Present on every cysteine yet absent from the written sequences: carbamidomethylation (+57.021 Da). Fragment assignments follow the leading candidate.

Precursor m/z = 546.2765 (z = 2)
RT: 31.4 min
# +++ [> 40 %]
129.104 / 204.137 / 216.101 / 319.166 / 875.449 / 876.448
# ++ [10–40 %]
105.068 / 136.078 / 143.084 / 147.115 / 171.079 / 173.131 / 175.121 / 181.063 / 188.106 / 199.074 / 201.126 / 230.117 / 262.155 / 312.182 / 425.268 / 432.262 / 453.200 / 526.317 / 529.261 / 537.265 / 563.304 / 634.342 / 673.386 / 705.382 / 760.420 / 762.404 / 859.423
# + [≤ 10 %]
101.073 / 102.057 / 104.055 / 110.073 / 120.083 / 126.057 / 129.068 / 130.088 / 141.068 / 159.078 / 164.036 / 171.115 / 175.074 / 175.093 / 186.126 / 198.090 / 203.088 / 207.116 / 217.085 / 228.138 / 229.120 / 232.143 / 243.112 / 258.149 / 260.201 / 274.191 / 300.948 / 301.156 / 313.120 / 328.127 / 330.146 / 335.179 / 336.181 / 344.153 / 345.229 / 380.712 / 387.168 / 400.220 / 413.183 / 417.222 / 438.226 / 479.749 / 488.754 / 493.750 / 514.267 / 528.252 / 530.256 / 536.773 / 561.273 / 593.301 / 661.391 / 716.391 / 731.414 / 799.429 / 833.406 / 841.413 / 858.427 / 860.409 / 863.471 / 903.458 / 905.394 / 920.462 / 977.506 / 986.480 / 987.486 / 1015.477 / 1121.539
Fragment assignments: {"175.121": "y1+ +R", "232.143": "y2+ +G", "345.229": "y3+ +I", "432.262": "y4+ +S", "563.304": "y5+ +M", "634.342": "y6+ +A", "705.382": "y7+ +A", "762.404": "y8+ +G", "876.448": "y9+ +N", "216.101": "b2+ +SQ", "330.146": "b3+ +N", "387.168": "b4+ +G", "860.409": "b9+", "859.423": "y9-NH3+", "987.486": "y10-NH3+", "493.750": "y10-H2O++", "198.090": "b2-H2O+", "199.074": "b2-NH3+", "313.120": "b3-NH3+", "188.106": "a2+", "537.265": "precursor-H2O++", "243.112": "NGA internal", "258.149": "SIG internal", "101.073": "immonium Q", "104.055": "immonium M"}
Proposed peptide: SQNGAAMSIGR - 0.99
Mods: none
Theoretical neutral mass: 1090.5189 Da
Mass error: +17.9 ppm
Intensity explained: 39%
Backbone bonds with an ion: 9 of 10
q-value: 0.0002
Measured neutral mass: 1090.538 Da
Residues the ladder does not order: S1-Q2

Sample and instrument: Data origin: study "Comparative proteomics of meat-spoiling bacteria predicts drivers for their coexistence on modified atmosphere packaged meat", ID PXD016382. Sample conditions: material: bacterial cells; medium: meat simulation medium; time: exponential growth phase. Peptides were generated by digestion with trypsin. Instrument: Q Exactive HF-X, HCD.